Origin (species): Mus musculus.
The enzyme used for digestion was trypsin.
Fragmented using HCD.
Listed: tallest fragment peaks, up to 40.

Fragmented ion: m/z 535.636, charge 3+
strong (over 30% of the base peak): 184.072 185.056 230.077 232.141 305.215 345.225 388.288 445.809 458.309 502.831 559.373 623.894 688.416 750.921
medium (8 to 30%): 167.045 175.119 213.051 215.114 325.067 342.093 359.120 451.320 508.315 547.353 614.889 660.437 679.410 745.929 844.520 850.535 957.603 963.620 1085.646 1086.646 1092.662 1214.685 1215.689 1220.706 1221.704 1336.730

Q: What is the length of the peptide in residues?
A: 11 residues.

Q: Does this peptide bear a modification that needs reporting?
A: Yes, the following: a TMTpro tag on K7.

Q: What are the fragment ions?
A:
y1: 175.119
y2: 232.141
y3: 345.225
y4: 458.309
y5^2: 445.809
y6^2: 502.831
y7^2: 559.373
y8^2: 623.894
y9^2: 688.416
y10^2: 745.929
b2: 230.077
b3: 359.120
y2-NH3: 215.114
y8-H2O^2: 614.889
y9-H2O^2: 679.410
b2-NH3: 213.051
b3-NH3: 342.093
internal NK[TMTpro]: 547.353
internal LNK[TMTpro]: 660.437
cleaved tag: 305.215

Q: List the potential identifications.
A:
* NDEELNK[TMTpro]LLGR: 0.99